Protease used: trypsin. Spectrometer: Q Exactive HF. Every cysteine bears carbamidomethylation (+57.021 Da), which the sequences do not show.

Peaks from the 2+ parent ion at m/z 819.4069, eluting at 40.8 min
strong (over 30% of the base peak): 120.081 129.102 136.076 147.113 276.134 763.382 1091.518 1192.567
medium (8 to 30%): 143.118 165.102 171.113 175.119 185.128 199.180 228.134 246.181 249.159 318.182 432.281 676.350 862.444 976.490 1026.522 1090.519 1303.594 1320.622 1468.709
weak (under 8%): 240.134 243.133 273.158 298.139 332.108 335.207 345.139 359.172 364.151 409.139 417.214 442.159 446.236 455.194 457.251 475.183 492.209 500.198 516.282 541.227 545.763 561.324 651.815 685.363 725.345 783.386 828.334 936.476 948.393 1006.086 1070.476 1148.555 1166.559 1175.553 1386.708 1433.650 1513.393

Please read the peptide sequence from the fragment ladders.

Since the precursor at m/z 819.4069 has charge 2+, its neutral mass is 1636.799 Da.

With water plus a proton (19.018) as the starting point, the y ladder from the C-terminus reads:
y1 147.113: +128.095 = K
y2 246.181: +99.068 = V
y4 432.281: +186.100 = a gap consistent with S + V
y5 561.324: +129.043 = E
y6 676.350: +115.026 = D
y7 763.382: +87.032 = S
y8 862.444: +99.062 = V
y9 976.490: +114.046 = N
y10 1091.518: +115.028 = D
y11 1192.567: +101.049 = T
y12 1320.622: +128.055 = Q
From the last y ion up to MH+: 317.18 = a gap that this step does not resolve

b series, N-terminal end first, starting from the mass of a proton (1.007):
b2 171.113: +170.106 = a gap consistent with A + V, or G + L/I
b3 318.182: +147.069 = F
b4 446.236: +128.054 = Q

Reading, N- to C-terminus: {170.106}FQTDNVSDE{186.100}VK (unresolved stretches are given as masses).

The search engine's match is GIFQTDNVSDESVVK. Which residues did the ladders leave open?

Gap 170.106 -> GI (170.106)
Gap 186.100 -> SV (186.100)
Total: 1636.794 Da calculated, 1636.799 Da from the precursor.

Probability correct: 0.99
Annotated peaks:
- 120.081: imm(F)
- 129.102: y1-H2O
- 143.118: a2
- 147.113: y1
- 171.113: b2
- 246.181: y2
- 276.134: internal FQ
- 318.182: b3
- 332.108: internal SDE
- 345.139: internal QTD
- 432.281: y4
- 446.236: b4
- 492.209: internal FQTD
- 561.324: y5
- 651.815: y12-H2O(2+)
- 676.350: y6
- 725.345: y13-H2O(2+)
- 763.382: y7
- 862.444: y8
- 976.490: y9
- 1091.518: y10
- 1192.567: y11
- 1303.594: y12-NH3
- 1320.622: y12